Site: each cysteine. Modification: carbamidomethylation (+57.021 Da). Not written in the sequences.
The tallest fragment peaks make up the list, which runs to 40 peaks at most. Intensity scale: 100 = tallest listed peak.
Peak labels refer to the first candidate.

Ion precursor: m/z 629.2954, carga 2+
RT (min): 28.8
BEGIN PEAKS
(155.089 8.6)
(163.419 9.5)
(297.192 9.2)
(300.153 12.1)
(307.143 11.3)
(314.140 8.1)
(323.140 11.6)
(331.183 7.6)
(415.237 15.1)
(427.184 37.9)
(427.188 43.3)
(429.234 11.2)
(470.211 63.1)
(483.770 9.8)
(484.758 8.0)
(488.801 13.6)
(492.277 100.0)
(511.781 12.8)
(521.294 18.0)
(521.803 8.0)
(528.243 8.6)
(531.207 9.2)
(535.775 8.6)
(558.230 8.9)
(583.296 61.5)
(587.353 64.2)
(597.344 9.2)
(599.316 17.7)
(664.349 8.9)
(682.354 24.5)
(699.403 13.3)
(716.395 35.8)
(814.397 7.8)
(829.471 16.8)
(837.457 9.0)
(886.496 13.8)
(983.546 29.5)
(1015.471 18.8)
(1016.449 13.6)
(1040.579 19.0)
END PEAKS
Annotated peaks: y2 at 307.14, y3 at 470.21, y4 at 583.30, y5 at 682.35, y8 at 1015.47, b4-H2O at 427.18, b5-H2O at 558.23
Best candidate: ELSDMVIYCK (almost certain, 99%)
Modified residues: only the fixed ones | Precursor mass error: -1.5 ppm | Share of listed intensity explained: 28% | Bonds covered: 5 of 9 | Measured neutral mass: 1256.576 Da | Order not fixed by the main ion series: E1-L2, S3-M5, C9-K10

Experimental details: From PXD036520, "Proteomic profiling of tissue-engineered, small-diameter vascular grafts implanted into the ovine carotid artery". In terms of species, the sample is from Ovis aries. Cleavage enzyme: trypsin. Acquisition was done on timsTOF Pro.